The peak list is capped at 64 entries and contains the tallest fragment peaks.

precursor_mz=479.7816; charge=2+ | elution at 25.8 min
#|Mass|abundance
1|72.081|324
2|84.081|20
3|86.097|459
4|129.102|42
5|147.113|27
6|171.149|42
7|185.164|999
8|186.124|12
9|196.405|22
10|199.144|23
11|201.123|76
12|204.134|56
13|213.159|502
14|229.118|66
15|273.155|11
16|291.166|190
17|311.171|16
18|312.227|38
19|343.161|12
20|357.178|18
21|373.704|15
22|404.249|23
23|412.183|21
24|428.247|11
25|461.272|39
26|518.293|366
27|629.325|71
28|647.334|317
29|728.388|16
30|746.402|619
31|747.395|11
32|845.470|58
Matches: {"LVVEGGLSGK": "99%"}
Precursor mass error: -0.9 ppm; Explained intensity: 98%; Bond coverage: 9 of 9; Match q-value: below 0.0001; Protein: Complex 1 LYR protein domain-containing protein (SMACR_05450, A0A8S8ZMB1); Position in protein: 86-95; Taxon: Sordaria macrospora; Stretches of unproven order: none
Peak annotations:
72.081	imm. V
84.081	imm. K-NH3
86.097	imm. L/I
129.102	y_1-H2O
147.113	y_1
171.149	internal VV-CO
185.164	a_2
186.124	y_2-H2O
199.144	internal VV
201.123	internal LS
204.134	y_2
213.159	b_2
229.118	internal VE
273.155	y_3-H2O
291.166	y_3
312.227	b_3
343.161	internal VEGG
357.178	internal EGGL
373.704	y_8++
404.249	y_4
461.272	y_5
518.293	y_6
629.325	y_7-H2O
647.334	y_7
728.388	y_8-H2O
746.402	y_8
845.470	y_9

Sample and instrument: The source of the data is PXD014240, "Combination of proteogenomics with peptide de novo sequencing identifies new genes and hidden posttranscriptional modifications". Sample: Sordaria macrospora. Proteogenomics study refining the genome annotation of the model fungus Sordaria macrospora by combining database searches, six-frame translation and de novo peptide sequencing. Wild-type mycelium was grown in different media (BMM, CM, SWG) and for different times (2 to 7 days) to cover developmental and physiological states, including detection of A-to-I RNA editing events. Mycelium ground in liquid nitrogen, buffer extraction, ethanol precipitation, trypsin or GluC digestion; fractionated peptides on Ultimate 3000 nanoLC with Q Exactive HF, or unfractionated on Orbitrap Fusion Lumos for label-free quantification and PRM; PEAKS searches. Experimental condition: strain: R19027 (wild type); genotype: wild type; genome: PRJNA391581; material: mycelium; time: 7 days; medium: BMM liquid medium; method: trypsin digestion, pH 8. Protein digestion was performed with trypsin.